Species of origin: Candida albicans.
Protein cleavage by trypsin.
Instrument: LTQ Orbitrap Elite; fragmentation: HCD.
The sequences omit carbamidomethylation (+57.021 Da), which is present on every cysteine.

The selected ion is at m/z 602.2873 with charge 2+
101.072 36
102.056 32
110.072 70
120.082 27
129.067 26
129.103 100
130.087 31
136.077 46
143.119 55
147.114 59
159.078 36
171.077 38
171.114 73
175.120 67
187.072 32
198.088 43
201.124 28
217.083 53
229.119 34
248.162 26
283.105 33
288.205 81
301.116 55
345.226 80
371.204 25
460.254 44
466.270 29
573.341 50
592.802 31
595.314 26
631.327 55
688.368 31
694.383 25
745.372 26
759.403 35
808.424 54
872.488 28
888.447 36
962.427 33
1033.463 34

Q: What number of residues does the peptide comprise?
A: The peptide has 11 residues.

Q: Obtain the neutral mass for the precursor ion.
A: Take the m/z, subtract 1.00728, multiply what remains by 2, and you get 1202.560 Da.

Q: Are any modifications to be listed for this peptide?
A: None.

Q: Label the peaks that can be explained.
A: 143.119 -> a2+, 171.114 -> b2+, 175.120 -> y1+, 288.205 -> y2+, 631.327 -> y5+, 745.372 -> y6+, 962.427 -> y8+, 1033.463 -> y9+

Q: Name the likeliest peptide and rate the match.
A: VAAGCNPMDLR (99%)

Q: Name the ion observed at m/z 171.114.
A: m/z 171.114: b2+, the first 2 residues (VA), charge 1+.

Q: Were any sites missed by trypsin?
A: The peptide contains none.

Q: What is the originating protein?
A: Heat shock protein 60, mitochondrial (HSP60, O74261), residues 123 to 133.